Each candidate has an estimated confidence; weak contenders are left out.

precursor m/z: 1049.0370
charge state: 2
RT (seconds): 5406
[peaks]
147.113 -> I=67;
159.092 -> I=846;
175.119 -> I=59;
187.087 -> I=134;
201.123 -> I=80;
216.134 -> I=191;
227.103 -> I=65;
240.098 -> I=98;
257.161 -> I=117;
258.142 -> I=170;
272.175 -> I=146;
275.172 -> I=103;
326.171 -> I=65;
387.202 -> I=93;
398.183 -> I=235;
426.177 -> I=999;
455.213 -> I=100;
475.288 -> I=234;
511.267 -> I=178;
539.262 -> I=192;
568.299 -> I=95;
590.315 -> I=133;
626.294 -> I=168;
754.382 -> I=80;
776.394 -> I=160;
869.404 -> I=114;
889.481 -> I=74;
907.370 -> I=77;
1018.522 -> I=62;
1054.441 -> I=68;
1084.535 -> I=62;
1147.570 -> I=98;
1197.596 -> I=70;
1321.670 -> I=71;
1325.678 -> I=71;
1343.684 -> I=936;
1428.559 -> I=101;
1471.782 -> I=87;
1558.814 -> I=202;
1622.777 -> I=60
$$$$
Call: (pyro)-QQWISKPVEELWDSLQK 99%
Molecular formula: C97H145N23O29; Intensity explained: 87%
Assigned peaks: 147.11: y1, 159.09: imm W, 201.12: internal IS, 216.13: internal SK, 240.10: b2, 257.16: y2-H2O, 258.14: y2-NH3, 275.17: y2, 326.17: internal PVE, 387.20: internal WIS, 398.18: a3, 426.18: b3, 455.21: internal PVEE, 475.29: y4, 511.27: a4, 539.26: b4, 568.30: internal PVEEL, 590.32: y5, 626.29: b5, 754.38: b6, 776.39: y6, 889.48: y7, 1018.52: y8, 1147.57: y9, 1321.67: b11, 1325.68: y11-H2O, 1343.68: y11, 1471.78: y12, 1558.81: y13, 1622.78: b13

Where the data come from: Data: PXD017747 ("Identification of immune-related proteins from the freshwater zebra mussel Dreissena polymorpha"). The sample was sourced from Dreissena polymorpha. Proteolysis was carried out with trypsin. The mass spectrometer used for acquisition was Q Exactive HF.